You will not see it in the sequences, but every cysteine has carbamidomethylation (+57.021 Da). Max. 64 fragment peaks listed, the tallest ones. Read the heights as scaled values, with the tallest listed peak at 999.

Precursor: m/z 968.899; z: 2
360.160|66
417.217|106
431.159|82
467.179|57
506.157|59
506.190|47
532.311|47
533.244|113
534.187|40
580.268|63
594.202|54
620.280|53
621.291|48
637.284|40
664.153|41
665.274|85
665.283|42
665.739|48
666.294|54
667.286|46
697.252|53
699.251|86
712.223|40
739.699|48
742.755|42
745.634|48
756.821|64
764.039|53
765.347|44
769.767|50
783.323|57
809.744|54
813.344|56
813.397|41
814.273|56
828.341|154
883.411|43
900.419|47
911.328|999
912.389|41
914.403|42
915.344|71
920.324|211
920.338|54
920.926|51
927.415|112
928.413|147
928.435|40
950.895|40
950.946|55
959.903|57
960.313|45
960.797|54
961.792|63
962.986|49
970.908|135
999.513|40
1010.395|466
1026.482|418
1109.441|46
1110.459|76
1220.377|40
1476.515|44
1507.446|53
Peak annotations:
417.22 y3
534.19 b5-H2O
637.28 a6
665.27 b6
699.25 y5
813.34 y7-H3PO4
814.27 y6
828.34 b7
911.33 y7
927.42 b8
959.90 parent-H2O(2+)
1010.40 y8
1026.48 b9
1109.44 y9
Top hit: GYSDEIYVVPDDS[+79.9663]QNR
Confidence: fairly high
Formula: C79H118N21O34P
Cleavages seen: 7 of 15
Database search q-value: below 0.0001
Protein match: Rho GTPase-activating protein 5 (ARHGAP5, Q13017)
Protein's organism: Homo sapiens
Precursor neutral mass: 1935.783 Da
Residues whose order the peaks leave open: G1-I6, D12-S13, Q14-R16

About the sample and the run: Taxonomy: Homo sapiens. Recorded for this sample: strain: HEK293T; material: cell lysate; extract: TiO2 phosphopeptide enrichment. The proteins underwent trypsin digestion.